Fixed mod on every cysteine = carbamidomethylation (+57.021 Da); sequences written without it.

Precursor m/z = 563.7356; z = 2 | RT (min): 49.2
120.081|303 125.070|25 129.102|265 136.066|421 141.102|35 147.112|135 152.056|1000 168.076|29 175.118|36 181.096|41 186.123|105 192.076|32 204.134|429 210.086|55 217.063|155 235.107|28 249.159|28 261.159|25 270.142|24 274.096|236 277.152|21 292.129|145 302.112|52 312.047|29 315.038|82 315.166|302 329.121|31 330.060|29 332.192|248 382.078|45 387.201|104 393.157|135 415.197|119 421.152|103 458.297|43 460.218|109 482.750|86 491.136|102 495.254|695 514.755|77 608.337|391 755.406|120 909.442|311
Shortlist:
#1 M[Oxidation]S[Phospho]GFIYQGK	high, 99%
Elemental formula: C47H72N11O17PS
Bond coverage: 7 of 8
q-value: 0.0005
Precursor neutral mass: 1125.457 Da
Marked peaks:
120.081|303(Imm-F) 125.070|25(none) 129.102|265(y1-H2O) 136.066|421(none) 141.102|35(none) 147.112|135(y1) 152.056|1000(none) 168.076|29(none) 175.118|36(none) 181.096|41(none) 186.123|105(y2-H2O) 192.076|32(none) 204.134|429(y2) 210.086|55(none) 217.063|155(b2-H3PO4) 235.107|28(none) 249.159|28(int IY-CO) 261.159|25(int FI) 270.142|24(none) 274.096|236(none) 277.152|21(int IY) 292.129|145(int YQ) 302.112|52(none) 312.047|29(none) 315.038|82(b2) 315.166|302(y3-NH3) 329.121|31(none) 330.060|29(none) 332.192|248(y3) 382.078|45(none) 387.201|104(none) 393.157|135(none) 415.197|119(none) 421.152|103(b4-H3PO4) 458.297|43(none) 460.218|109(none) 482.750|86(none) 491.136|102(none) 495.254|695(y4) 514.755|77(none) 608.337|391(y5) 755.406|120(y6) 909.442|311(none)

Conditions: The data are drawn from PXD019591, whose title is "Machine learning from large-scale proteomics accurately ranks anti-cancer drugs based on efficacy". The material is from Homo sapiens. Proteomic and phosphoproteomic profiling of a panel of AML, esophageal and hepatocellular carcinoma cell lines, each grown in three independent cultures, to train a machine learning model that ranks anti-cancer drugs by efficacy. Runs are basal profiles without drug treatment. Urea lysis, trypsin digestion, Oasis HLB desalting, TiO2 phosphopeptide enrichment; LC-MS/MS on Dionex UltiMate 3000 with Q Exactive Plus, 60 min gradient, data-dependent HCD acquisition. Conditions of this sample: material: cancer cell line. The peptides come from proteins digested with trypsin. These spectra were measured on Q Exactive Plus.